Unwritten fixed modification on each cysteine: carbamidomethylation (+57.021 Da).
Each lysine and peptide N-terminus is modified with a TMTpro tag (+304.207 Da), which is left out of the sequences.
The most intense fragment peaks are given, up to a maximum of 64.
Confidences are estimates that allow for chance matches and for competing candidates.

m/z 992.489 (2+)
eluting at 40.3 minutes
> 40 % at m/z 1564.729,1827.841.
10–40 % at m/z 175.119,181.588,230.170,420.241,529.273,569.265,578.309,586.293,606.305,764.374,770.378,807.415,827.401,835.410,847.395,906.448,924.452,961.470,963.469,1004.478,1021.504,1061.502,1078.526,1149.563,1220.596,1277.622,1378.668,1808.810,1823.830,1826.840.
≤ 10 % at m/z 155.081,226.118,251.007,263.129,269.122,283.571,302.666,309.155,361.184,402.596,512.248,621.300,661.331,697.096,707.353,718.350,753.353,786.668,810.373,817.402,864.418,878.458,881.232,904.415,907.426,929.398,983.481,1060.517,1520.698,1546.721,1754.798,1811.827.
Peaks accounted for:
y1	175.119
y3	361.184
y5	529.273
y6	586.293
y8	770.378
y9	827.401
y10	924.452
y11	1021.504
y12	1078.526
y13	1149.563
y14	1220.596
y15	1277.622
y16	1378.668
y18	1564.729
b1	420.241
b3	606.305
b4	707.353
b5	764.374
b6	835.410
b7	906.448
b8	963.469
b9	1060.517
y5-NH3	512.248
y6-NH3	569.265
y8-NH3	753.353
y9-NH3	810.373
y10-NH3	907.426
y11-NH3	1004.478
y12-NH3	1061.502
y18-H2O	1546.721
b6-H2O	817.402
a3	578.309
a6	807.415
a7	878.458
p-H2O^2+	983.481
internal GP	155.081
internal AGP	226.118
internal GPPG	309.155
Candidate: DGETGAAGPPGPSGPAGER - 99%
Molecular formula: C76[13C]7H131N23[15N]2O31 | Calculated mass: 1982.9618 Da | Measured neutral mass: 1982.963 Da | Order not shown by the fragments: G2-E3, P12-S13, P15-A16, G17-E18

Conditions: Organism of origin: Mus musculus. Recorded for this sample: material: chondrocytes; extract: total protein (unenriched); fraction: 06. Proteins were digested with trypsin. The instrument used was Orbitrap Fusion Lumos.